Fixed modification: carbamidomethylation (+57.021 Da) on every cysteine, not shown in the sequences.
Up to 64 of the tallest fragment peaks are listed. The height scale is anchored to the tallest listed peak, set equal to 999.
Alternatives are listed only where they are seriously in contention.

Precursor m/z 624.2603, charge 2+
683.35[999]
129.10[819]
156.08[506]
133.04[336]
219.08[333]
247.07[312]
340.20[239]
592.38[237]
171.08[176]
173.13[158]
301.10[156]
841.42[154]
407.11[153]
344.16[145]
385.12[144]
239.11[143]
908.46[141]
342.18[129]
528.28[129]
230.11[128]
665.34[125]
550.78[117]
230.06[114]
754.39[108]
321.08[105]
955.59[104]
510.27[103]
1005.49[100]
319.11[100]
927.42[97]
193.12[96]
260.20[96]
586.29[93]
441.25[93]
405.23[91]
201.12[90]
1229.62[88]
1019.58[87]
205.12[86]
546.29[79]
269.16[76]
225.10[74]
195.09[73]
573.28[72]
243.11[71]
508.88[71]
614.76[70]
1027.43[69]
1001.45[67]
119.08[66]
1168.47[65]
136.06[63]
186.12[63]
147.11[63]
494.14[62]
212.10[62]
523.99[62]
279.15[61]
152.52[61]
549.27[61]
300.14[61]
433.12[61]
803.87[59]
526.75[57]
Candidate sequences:
  DMCSAPGGKTSH (99%)
Modified residues: only the fixed ones; Molecular formula: C48H78N16O19S2; Calculated monoisotopic mass: 1246.5071 Da; Mass error: -0.8 ppm; Cleavages seen: 8 of 11; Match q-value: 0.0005; Protein match: 26S rRNA (cytosine-C(5))-methyltransferase nsun-1 (nsun-1, Q9TYV5); Protein positions: 311-322; Measured neutral mass: 1246.506 Da
What each peak is: 133.04 is imm. C(cam) | 156.08 is y1 | 212.10 is internal PGG | 219.08 is a2 | 225.10 is y2-H2O | 243.11 is y2 | 247.07 is b2 | 301.10 is internal CSA-H2O | 319.11 is internal CSA | 340.20 is internal PGGK | 342.18 is y7++ | 344.16 is y3 | 407.11 is b3 | 441.25 is internal PGGKT | 494.14 is b4 | 528.28 is internal PGGKTS | 586.29 is y6 | 665.34 is y7-H2O | 683.35 is y7 | 754.39 is y8 | 841.42 is y9 | 1001.45 is y10

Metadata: Sample source (organism): Caenorhabditis elegans. Sample conditions: strain: syp-4::ha(ie29); gfp::cosa-1(meIs8); genotype: HA-tagged SYP-4, GFP-tagged COSA-1; material: meiotic nuclei from germline; time: young adult (48 hours after L1); medium: peptone-enriched nematode growth medium with E. coli OP50; treatment: bait: anti-HA antibody (SYP-4::HA); extract: anti-HA immunoprecipitation, in-gel digestion. The proteins had been digested by chymotrypsin.